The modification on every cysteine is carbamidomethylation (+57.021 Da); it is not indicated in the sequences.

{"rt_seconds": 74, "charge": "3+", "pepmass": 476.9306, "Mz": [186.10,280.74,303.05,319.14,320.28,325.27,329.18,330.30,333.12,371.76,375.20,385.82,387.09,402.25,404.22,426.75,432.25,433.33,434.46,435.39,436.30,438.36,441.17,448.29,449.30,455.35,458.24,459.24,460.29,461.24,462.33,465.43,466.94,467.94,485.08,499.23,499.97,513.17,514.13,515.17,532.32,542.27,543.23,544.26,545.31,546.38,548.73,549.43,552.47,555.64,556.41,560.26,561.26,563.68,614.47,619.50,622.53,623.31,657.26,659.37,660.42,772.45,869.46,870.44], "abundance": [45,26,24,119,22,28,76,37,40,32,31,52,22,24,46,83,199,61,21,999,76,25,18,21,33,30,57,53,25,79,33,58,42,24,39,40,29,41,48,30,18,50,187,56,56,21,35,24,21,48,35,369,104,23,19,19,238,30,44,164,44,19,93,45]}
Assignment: GQFAGVPLNLLGDK
Assignment confidence: 0.99
Not ruled out: none found
Modified residues: none
Bond coverage: 9 of 13
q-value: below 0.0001
Neutral mass: 1427.770 Da
Stretches of unproven order: G1-Q2, N9-L10, G12-K14
Assigned peaks: [(319.14, "y3"), (432.25, "y4"), (659.37, "y6"), (772.45, "y7"), (869.46, "y8"), (435.39, "y8 2+"), (622.53, "y12 2+"), (186.10, "b2"), (333.12, "b3"), (404.22, "b4"), (461.24, "b5"), (560.26, "b6"), (657.26, "b7"), (329.18, "b7 2+"), (542.27, "b6-H2O"), (543.23, "b6-NH3"), (426.75, "y8-NH3 2+ or y8-H2O 2+"), (433.33, "y4 iso1"), (462.33, "b5 iso1"), (544.26, "b6-NH3 iso1"), (561.26, "b6 iso1"), (660.42, "y6 iso1"), (870.44, "y8 iso1")]

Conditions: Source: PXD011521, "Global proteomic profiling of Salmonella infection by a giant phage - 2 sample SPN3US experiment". The digestion used trypsin. Mass spectrometer used: LTQ Orbitrap Velos. Low-resolution MS/MS; allow 0.5 m/z on fragment masses.